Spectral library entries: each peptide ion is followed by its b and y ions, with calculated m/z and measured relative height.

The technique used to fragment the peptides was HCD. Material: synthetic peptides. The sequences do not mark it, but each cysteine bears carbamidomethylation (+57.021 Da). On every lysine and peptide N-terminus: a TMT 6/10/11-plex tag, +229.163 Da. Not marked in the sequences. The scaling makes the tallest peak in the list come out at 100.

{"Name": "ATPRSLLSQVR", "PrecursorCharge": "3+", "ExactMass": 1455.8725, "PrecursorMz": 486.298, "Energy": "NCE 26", "peakList": [[175.119, 72, "y1"], [274.187, 4, "y2"], [301.207, 10, "b1"], [328.208, 59, "b4^2"], [358.227, 11, "y6^2"], [371.724, 8, "b5^2"], [402.255, 43, "b2"], [428.266, 9, "b6^2"], [484.808, 16, "b7^2"], [489.278, 54, "y4"], [528.324, 33, "b8^2"], [578.844, 13, "y10^2"], [592.353, 100, "b9^2"], [602.362, 49, "y5"], [641.888, 93, "b10^2"], [715.446, 19, "y6"], [802.478, 45, "y7"], [1183.700, 4, "b9"]]}

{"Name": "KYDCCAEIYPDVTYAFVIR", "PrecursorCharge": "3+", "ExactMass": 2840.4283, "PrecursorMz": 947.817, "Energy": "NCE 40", "peakList": [[175.119, 20, "y1"], [288.203, 4, "y2"], [294.218, 3, "b1^2"], [375.749, 2, "b2^2"], [387.271, 4, "y3"], [433.263, 53, "b3^2"], [513.278, 10, "b4^2"], [534.340, 5, "y4"], [587.428, 8, "b1"], [593.293, 51, "b5^2"], [605.377, 7, "y5"], [628.812, 43, "b6^2"], [693.333, 100, "b7^2"], [749.875, 16, "b8^2"], [750.491, 2, "b2"], [768.440, 11, "y6"], [831.407, 7, "b9^2"], [865.518, 13, "b3"], [869.488, 16, "y7"], [937.447, 3, "b11^2"], [968.556, 41, "y8"], [1025.549, 3, "b4"], [1083.583, 15, "y9"], [1180.636, 56, "y10"], [1185.580, 5, "b5"], [1256.617, 6, "b6"], [1343.699, 16, "y11"], [1385.659, 14, "b7"], [1456.783, 5, "y12"], [1498.743, 2, "b8"], [1585.826, 2, "y13"], [1656.863, 1, "y14"]]}

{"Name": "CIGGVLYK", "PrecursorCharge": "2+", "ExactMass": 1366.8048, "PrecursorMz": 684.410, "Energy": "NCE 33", "peakList": [[376.276, 59, "y1"], [390.201, 100, "b1"], [503.285, 42, "b2"], [539.339, 50, "y2"], [560.306, 19, "b3"], [617.328, 26, "b4"], [652.423, 44, "y3"], [716.396, 49, "b5"], [751.492, 9, "y4"], [808.513, 15, "y5"], [829.480, 34, "b6"], [865.534, 48, "y6"], [978.619, 28, "y7"], [992.544, 12, "b7"]]}

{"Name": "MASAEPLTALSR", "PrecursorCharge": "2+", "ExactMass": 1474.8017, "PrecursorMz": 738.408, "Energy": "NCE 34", "peakList": [[175.119, 29, "y1"], [262.151, 5, "y2"], [361.211, 50, "b1"], [375.235, 3, "y3"], [432.248, 30, "b2"], [446.272, 5, "y4"], [519.280, 17, "b3"], [547.320, 5, "y5"], [590.317, 16, "b4"], [660.404, 1, "y6"], [719.360, 100, "b5"], [757.457, 71, "y7"], [816.412, 4, "b6"], [886.499, 10, "y8"], [929.496, 9, "b7"], [957.536, 12, "y9"], [1030.544, 7, "b8"], [1044.568, 23, "y10"], [1101.581, 11, "b9"], [1115.605, 37, "y11"], [1214.665, 6, "b10"], [1301.697, 8, "b11"]]}

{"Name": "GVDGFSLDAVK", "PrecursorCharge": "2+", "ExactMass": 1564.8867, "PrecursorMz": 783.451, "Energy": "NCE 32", "peakList": [[287.192, 9, "b1"], [376.276, 49, "y1"], [386.260, 15, "b2"], [475.344, 12, "y2"], [501.287, 100, "b3"], [546.381, 80, "y3"], [558.308, 8, "b4"], [661.408, 15, "y4"], [705.377, 16, "b5"], [792.409, 10, "b6"], [861.524, 17, "y6"], [905.493, 8, "b7"], [1008.593, 5, "y7"], [1020.520, 67, "b8"], [1065.614, 66, "y8"], [1091.557, 18, "b9"], [1180.641, 14, "y9"], [1190.625, 24, "b10"], [1279.710, 4, "y10"]]}

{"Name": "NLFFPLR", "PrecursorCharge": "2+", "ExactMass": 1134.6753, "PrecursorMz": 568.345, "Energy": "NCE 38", "peakList": [[175.119, 100, "y1"], [288.203, 1, "y2"], [344.213, 34, "b1"], [385.256, 16, "y3"], [457.297, 41, "b2"], [532.324, 10, "y4"], [604.366, 78, "b3"], [679.393, 15, "y5"], [751.434, 73, "b4"], [792.477, 13, "y6"], [848.487, 4, "b5"], [961.571, 10, "b6"]]}

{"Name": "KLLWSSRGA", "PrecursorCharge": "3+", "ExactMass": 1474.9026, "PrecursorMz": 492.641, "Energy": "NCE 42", "peakList": [[147.076, 26, "y2"], [294.218, 82, "b1^2"], [303.178, 10, "y3"], [350.760, 89, "b2^2"], [390.210, 14, "y4"], [407.302, 100, "b3^2"], [477.242, 36, "y5"], [500.341, 34, "b4^2"], [543.857, 31, "b5^2"], [587.373, 8, "b6^2"], [587.428, 7, "b1"], [663.321, 49, "y6"], [700.512, 7, "b2"], [776.405, 25, "y7"], [813.596, 6, "b3"], [889.489, 23, "y8"]]}

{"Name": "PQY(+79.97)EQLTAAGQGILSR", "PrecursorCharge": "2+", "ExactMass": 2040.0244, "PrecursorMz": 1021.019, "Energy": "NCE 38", "peakList": [[175.119, 100, "y1"], [262.151, 37, "y2"], [375.235, 37, "y3"], [455.282, 79, "b2"], [488.319, 13, "y4"], [545.341, 31, "y5"], [673.399, 22, "y6"], [698.311, 29, "b3"], [730.421, 52, "y7"], [801.458, 41, "y8"], [827.354, 43, "b4"], [872.495, 38, "y9"], [955.412, 47, "b5"], [973.543, 72, "y10"], [1068.496, 37, "b6"], [1086.627, 30, "y11"], [1169.544, 12, "b7"], [1214.685, 38, "y12"], [1240.581, 13, "b8"], [1311.618, 18, "b9"], [1343.728, 19, "y13"]]}

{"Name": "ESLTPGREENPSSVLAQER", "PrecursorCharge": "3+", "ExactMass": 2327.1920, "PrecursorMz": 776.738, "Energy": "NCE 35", "peakList": [[175.119, 71, "y1"], [304.162, 8, "y2"], [359.213, 33, "b1"], [432.220, 8, "y3"], [446.245, 21, "b2"], [485.780, 12, "b7^2"], [493.767, 4, "y9^2"], [503.257, 21, "y4"], [550.301, 8, "b8^2"], [559.329, 38, "b3"], [614.822, 33, "b9^2"], [616.341, 33, "y5"], [660.377, 88, "b4"], [671.844, 42, "b10^2"], [715.410, 12, "y6"], [763.886, 12, "b12^2"], [786.392, 4, "y14^2"], [802.442, 25, "y7"], [807.402, 46, "b13^2"], [814.451, 8, "b6"], [834.919, 25, "y15^2"], [856.936, 46, "b14^2"], [885.442, 12, "y16^2"], [889.474, 21, "y8"], [913.478, 33, "b15^2"], [941.984, 8, "y17^2"], [948.997, 25, "b16^2"], [985.500, 42, "y18^2"], [986.527, 100, "y9"], [1013.026, 12, "b17^2"], [1077.547, 21, "b18^2"], [1100.569, 46, "y10"], [1229.612, 17, "y11"], [1342.680, 4, "b10"], [1358.655, 17, "y12"]]}

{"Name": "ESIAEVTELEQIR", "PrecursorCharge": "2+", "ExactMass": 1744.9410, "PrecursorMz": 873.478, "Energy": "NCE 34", "peakList": [[175.119, 71, "y1"], [288.203, 15, "y2"], [359.213, 90, "b1"], [416.262, 45, "y3"], [446.245, 76, "b2"], [545.304, 15, "y4"], [559.329, 60, "b3"], [630.366, 55, "b4"], [658.388, 55, "y5"], [759.409, 100, "b5"], [787.431, 14, "y6"], [858.477, 71, "b6"], [888.479, 44, "y7"], [959.525, 26, "b7"], [987.547, 51, "y8"], [1088.567, 57, "b8"], [1116.589, 35, "y9"], [1187.627, 80, "y10"], [1201.651, 22, "b9"], [1300.711, 25, "y11"], [1330.694, 33, "b10"], [1387.743, 67, "y12"], [1458.753, 12, "b11"]]}

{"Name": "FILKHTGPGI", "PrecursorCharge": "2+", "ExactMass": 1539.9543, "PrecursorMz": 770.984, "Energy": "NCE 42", "peakList": [[286.176, 29, "y3"], [343.198, 9, "y4"], [377.239, 100, "b1"], [444.245, 5, "y5"], [490.323, 78, "b2"], [549.365, 39, "b5^2"], [581.304, 18, "y6"], [599.889, 11, "b6^2"], [603.407, 46, "b3"], [628.400, 18, "b7^2"], [705.437, 6, "b9^2"], [938.562, 9, "y7"], [960.665, 10, "b4"], [1051.646, 7, "y8"]]}

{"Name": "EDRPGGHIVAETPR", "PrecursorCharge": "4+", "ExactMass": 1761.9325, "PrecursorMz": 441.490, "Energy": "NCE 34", "peakList": [[175.119, 3, "y1"], [272.172, 5, "y2"], [315.674, 2, "b3^2"], [326.837, 4, "b7^3"], [359.213, 2, "b1"], [373.219, 9, "y3"], [421.222, 10, "b6^2"], [474.240, 3, "b2"], [489.751, 100, "b7^2"], [502.262, 10, "y4"], [546.293, 16, "b8^2"], [573.299, 37, "y5"], [595.828, 2, "b9^2"], [631.346, 1, "b10^2"], [672.367, 12, "y6"], [841.437, 1, "b6"], [978.495, 1, "b7"]]}

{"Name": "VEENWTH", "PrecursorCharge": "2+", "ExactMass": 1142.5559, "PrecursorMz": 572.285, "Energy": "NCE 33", "peakList": [[156.077, 100, "y1"], [257.124, 26, "y2"], [329.239, 6, "b1"], [443.204, 3, "y3"], [458.281, 7, "b2"], [557.247, 2, "y4"], [587.324, 10, "b3"], [701.367, 39, "b4"], [887.446, 26, "b5"], [988.494, 29, "b6"]]}

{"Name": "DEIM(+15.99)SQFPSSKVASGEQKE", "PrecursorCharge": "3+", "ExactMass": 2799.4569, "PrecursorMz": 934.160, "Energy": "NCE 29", "peakList": [[345.197, 50, "b1"], [474.240, 47, "b2"], [505.318, 15, "y2"], [587.324, 38, "b3"], [633.377, 18, "y3"], [717.422, 17, "y9^2"], [734.359, 10, "b4"], [760.938, 11, "y10^2"], [762.419, 4, "y4"], [804.454, 9, "y11^2"], [819.441, 21, "y5"], [821.391, 5, "b5"], [852.980, 100, "y12^2"], [862.950, 13, "b11^2"], [906.473, 38, "y6"], [912.484, 74, "b12^2"], [926.514, 41, "y13^2"], [948.003, 16, "b13^2"], [949.450, 18, "b6"], [977.510, 43, "y7"], [990.544, 14, "y14^2"], [991.519, 13, "b14^2"], [1034.060, 21, "y15^2"], [1076.578, 29, "y8"], [1096.518, 18, "b7"], [1107.578, 10, "y16^2"], [1164.120, 5, "y17^2"], [1228.641, 8, "y18^2"], [1704.953, 8, "y12"]]}